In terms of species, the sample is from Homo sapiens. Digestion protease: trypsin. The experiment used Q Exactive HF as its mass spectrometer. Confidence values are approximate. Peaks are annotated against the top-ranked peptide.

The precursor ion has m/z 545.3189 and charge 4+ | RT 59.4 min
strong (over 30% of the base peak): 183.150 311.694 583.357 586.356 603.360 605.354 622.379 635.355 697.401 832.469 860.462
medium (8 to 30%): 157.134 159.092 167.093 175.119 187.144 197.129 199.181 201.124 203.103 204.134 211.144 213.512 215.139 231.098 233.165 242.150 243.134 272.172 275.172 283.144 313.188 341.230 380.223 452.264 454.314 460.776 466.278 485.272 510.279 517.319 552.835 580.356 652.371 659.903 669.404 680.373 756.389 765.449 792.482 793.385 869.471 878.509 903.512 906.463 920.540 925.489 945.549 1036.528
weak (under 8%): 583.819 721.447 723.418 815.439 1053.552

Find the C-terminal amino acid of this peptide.
The residue is arginine (R).

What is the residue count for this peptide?
19 residues.

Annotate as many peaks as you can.
175.119  y1+ +R
272.172  y2+ +P
622.379  y5+ +PPR
311.694  y5++
721.447  y6+ +V
792.482  y7+ +A
920.540  y8+ +Q
460.776  y8++
517.319  y9++ +L
552.835  y10++ +A
603.360  y11++ +T
659.903  y12++ +I
341.230  b3+ +RLA
454.314  b4+ +L
583.357  b5+ +E
697.401  b6+ +N
860.462  b7+ +Y
605.354  y5-NH3+
903.512  y8-NH3+
452.264  y8-NH3++
680.373  b6-NH3+
669.404  a6+
832.469  a7+
187.144  int. IT-CO
197.129  int. VP
215.139  int. IT
242.150  int. LQ
243.134  int. LE
313.188  int. ALQ

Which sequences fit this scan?
RLALENYITALQAVPPRPR
Estimated confidence: 99%

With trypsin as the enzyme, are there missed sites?
Missed cleavages: 1; C-terminal to R1.

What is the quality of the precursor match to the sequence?
The m/z calculates to 545.3181, so the error is +1.5 ppm.

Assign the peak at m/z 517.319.
The annotation at m/z 517.319 is y9++, which stands for the last 9 residues (LQAVPPRPR), charge 2+.